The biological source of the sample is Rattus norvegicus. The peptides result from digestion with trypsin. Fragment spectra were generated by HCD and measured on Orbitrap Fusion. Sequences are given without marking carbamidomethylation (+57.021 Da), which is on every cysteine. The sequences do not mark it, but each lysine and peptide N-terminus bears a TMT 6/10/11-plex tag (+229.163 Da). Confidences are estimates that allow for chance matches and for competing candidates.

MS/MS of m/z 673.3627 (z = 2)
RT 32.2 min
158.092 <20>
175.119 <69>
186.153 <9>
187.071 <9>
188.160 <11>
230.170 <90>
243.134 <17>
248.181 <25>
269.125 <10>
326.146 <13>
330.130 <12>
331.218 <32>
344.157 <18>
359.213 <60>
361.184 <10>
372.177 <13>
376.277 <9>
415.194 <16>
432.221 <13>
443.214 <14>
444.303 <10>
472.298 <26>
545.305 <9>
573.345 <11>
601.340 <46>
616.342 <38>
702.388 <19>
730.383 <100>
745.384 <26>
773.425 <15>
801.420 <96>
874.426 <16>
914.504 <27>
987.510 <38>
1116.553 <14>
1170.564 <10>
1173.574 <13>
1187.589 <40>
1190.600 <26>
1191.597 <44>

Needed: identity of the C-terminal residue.
Arginine, written R.

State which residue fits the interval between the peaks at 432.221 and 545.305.
The separation is 113.084, consistent with leucine or isoleucine (L/I) at residue mass 113.084.

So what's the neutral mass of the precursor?
Multiplying (m/z − 1.00728) by 2 gives a neutral mass of 1344.711 Da.

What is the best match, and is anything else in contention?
{"ELEEALAGER": 0.99}

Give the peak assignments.
ion	m/z
b4	730.383
b5	801.420
whole tag	230.170
y1	175.119
b1	359.213
b3	601.340
y9	987.510
y6	616.342
a1	331.218
b6	914.504
b2	472.298
y7	745.384
y1-NH3	158.092
a4	702.388
y3-NH3	344.157
internal LE	243.134
y8	874.426
y4-NH3	415.194
a5	773.425
internal LEEA	443.214
y4	432.221
internal LEE	372.177
internal EEA	330.130
a3	573.345
y3	361.184
a2	444.303
y5	545.305
internal GE	187.071

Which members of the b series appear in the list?
b1, b2, b3, b4, b5 and b6.